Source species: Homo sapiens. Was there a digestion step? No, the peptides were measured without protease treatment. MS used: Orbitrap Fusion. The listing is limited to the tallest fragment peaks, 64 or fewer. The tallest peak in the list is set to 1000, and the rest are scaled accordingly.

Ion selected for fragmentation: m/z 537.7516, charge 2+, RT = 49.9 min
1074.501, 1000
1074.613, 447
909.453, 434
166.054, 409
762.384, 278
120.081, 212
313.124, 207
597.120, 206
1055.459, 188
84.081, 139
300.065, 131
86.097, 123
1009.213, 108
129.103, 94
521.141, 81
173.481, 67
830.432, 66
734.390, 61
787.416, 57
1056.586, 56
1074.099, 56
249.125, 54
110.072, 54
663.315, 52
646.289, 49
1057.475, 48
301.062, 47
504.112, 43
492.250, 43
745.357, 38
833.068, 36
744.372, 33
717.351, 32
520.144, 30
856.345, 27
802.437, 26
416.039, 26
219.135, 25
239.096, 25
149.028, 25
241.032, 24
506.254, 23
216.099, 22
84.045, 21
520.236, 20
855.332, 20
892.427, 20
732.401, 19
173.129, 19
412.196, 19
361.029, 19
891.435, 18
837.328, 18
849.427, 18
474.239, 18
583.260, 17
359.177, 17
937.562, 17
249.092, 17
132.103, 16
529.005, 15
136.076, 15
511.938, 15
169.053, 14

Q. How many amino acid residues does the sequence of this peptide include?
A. Residues: 9.

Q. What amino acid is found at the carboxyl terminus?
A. Methionine, written M.

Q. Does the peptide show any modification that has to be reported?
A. Yes, the following: oxidation on M9.

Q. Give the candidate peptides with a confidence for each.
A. KSFEGNVFM[Oxidation] (0.99)

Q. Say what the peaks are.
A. y1 = 166.05 | y2 = 313.12 | y3 = 412.20 | y5 = 583.26 | b4 = 492.25 | b6 = 663.32 | b7 = 762.38 | b8 = 909.45 | y2-CH4SO = 249.13 | b4-H2O = 474.24 | b6-NH3 = 646.29 | b7-H2O = 744.37 | b7-NH3 = 745.36 | b8-H2O = 891.44 | b8-NH3 = 892.43 | a7 = 734.39 | precursor = 1074.50 | immonium E-H2O = 84.05 | immonium K-NH3 = 84.08 | immonium F = 120.08

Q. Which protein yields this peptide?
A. Cell cycle control protein 50A (TMEM30A, Q9NV96), residues 112 to 120.